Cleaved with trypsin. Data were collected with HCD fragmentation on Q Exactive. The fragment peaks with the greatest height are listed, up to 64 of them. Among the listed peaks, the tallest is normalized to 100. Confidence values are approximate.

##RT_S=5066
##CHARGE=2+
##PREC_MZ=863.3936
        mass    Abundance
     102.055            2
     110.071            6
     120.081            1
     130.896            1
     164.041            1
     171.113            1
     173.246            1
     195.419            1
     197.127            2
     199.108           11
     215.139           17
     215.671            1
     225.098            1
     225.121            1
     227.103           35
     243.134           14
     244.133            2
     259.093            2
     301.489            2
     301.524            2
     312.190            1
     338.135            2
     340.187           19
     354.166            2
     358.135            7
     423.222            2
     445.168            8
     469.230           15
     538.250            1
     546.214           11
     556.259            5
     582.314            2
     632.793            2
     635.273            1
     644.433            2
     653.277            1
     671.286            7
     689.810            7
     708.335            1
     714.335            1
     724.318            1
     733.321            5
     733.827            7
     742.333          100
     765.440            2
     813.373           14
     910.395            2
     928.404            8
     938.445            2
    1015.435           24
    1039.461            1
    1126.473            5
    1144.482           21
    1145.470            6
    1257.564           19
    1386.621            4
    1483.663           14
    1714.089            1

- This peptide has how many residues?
  A total of 16 residues.

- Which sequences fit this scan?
  IEPELESDAPVTSHDS
Confidence: very strong, 99%

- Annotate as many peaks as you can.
  y7: 742.333
internal EP: 227.103
y10: 1015.435
y11: 1144.482
y12: 1257.564
b3: 340.187
a2: 215.139
b4: 469.230
y14: 1483.663
y8: 813.373
b2: 243.134
internal EP-CO: 199.108
y5: 546.214
y9: 928.404
y4: 445.168
internal PELESD: 671.286
y3: 358.135
y14-H2O(2+) M+1: 733.827
imm(H): 110.071
internal PELES: 556.259
y11-H2O: 1126.473
y14-H2O(2+): 733.321
y13: 1386.621
imm(E): 102.055
y9-H2O: 910.395
b5: 582.314
internal PV: 197.127
b2-H2O: 225.121
y7-H2O: 724.318
internal SH: 225.098
a3: 312.190

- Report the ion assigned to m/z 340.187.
  Ion b3 is the peak at m/z 340.187: the first 3 residues (IEP), charge 1+.